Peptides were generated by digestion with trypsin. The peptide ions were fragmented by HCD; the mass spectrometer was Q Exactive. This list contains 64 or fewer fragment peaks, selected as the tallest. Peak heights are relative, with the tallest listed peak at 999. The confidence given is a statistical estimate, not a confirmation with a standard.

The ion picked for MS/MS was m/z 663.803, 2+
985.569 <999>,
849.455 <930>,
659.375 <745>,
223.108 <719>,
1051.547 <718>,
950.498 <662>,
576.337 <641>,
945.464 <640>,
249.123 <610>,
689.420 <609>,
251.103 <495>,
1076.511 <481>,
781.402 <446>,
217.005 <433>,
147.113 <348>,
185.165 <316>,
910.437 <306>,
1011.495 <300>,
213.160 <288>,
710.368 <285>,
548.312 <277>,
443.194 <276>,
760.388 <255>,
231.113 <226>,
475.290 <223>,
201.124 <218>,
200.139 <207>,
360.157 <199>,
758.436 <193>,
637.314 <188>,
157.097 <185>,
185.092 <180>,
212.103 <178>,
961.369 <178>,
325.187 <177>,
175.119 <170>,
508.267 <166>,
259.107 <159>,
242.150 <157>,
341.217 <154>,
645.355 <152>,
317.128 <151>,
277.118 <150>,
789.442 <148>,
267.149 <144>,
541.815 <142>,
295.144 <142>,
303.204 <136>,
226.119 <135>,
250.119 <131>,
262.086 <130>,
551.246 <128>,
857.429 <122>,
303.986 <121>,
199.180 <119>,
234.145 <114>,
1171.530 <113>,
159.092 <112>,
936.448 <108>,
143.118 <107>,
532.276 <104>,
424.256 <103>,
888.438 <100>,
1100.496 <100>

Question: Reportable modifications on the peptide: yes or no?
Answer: No.

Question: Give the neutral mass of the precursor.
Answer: 1325.591 Da = 2 × (m/z − 1.00728).

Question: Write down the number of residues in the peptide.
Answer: Residue count: 11.

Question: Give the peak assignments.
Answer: 175.119 -> y1 | 532.276 -> y4 | 645.355 -> y5 | 760.388 -> y6 | 888.438 -> y7 | 945.464 -> y8 | 1076.511 -> y9 | 251.103 -> b2 | 223.108 -> a2

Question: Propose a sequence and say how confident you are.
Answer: SYMGQDLDIER
Probability: 0.99
Looks chimeric with: EFTTC(cam)LTTAGVK [z=2] - 147.113 -> y1 | 277.118 -> b2 | 303.204 -> y3 | 475.290 -> y5 | 576.337 -> y6 | 689.420 -> y7 | 849.455 -> y8 | 950.498 -> y9 | 1051.547 -> y10